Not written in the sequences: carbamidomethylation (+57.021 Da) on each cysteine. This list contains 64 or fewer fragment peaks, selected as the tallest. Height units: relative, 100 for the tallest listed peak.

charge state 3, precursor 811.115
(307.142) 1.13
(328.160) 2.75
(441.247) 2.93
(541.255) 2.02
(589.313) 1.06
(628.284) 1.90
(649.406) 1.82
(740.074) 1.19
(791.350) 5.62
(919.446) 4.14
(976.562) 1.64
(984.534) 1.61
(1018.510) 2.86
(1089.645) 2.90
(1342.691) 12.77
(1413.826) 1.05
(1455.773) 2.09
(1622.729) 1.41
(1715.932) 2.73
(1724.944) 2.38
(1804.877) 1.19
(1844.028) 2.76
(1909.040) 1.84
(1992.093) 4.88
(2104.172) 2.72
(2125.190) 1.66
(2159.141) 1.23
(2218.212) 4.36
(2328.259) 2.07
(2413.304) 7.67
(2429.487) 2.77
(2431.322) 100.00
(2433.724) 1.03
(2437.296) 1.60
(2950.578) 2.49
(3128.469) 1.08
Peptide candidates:
* NVNIFKFIIPNIVKYSPHCK	99%
Calculated mass: 2430.3246 Da | Share of listed intensity explained: 82% | Cleavages seen: 13 of 19 | Protein: L-lactate dehydrogenase A chain (Ldha, P06151) | Species: Mus musculus | Neutral mass: 2430.323 Da
Peak annotations:
mz,ion
307.142,y2
328.160,b3
441.247,b4
541.255,y4
628.284,y5
740.074,y18^3+
791.350,y6
919.446,y7
976.562,b8
1018.510,y8
1089.645,b9
1342.691,y11
1413.826,b12
1455.773,y12
1715.932,y14
1844.028,y15
2104.172,y17
2125.190,b18
2218.212,y18
2431.322,parent

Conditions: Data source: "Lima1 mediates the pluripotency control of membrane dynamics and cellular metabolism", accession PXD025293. The sample comes from Mus musculus. The sample: treatment: proximity-dependent biotinylation of Lima1 interactors; extract: anti-biotin antibody enrichment of biotinylated peptides. Cleavage enzyme: trypsin. The peptides were measured on timsTOF Pro. Fragment m/z values are singly charged equivalents where a charge could be assigned, and as recorded otherwise.